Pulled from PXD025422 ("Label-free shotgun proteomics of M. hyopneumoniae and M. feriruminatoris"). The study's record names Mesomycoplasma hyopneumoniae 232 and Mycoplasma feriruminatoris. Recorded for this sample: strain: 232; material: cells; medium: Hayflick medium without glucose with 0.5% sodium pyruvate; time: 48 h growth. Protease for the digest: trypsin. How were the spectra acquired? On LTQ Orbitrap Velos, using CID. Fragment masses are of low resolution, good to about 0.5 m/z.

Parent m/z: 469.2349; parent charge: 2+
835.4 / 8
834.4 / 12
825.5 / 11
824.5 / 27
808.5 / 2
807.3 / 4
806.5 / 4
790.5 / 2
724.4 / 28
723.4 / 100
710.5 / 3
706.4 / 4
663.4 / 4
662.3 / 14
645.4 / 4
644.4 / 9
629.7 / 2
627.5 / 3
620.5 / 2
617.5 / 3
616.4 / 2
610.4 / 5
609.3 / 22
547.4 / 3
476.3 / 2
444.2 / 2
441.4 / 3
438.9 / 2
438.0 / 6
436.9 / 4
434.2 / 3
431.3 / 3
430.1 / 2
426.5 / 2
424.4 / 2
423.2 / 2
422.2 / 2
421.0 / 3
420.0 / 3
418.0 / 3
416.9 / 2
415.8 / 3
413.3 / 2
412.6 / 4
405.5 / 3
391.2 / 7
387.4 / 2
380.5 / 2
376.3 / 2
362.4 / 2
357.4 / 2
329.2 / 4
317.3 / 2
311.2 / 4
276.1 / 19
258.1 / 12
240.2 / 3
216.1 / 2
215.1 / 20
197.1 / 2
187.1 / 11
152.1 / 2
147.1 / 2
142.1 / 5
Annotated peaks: 147.1 (y1+), 187.1 (a2+), 215.1 (b2+), 258.1 (y2-H2O+), 276.1 (y2+), 311.2 (b3-H2O+), 329.2 (b3+), 391.2 (y3+), 476.3 (b4+), 547.4 (b5+), 609.3 (y5+), 610.4 (y5+ isotope), 644.4 (b6-H2O+), 662.3 (b6+), 663.4 (b6+ isotope), 706.4 (y6-NH3+), 723.4 (y6+), 724.4 (y6+ isotope), 806.5 (y7-H2O+), 807.3 (y7-NH3+), 808.5 (y7-NH3+ isotope), 824.5 (y7+), 825.5 (y7+ isotope)
Peptide: ITNFADEK - 0.99
Mods: none | Elemental formula: C41H64N10O15 | Mass error: -0.0 ppm | Share of listed intensity explained: 73% | Bond coverage: 7 of 7 | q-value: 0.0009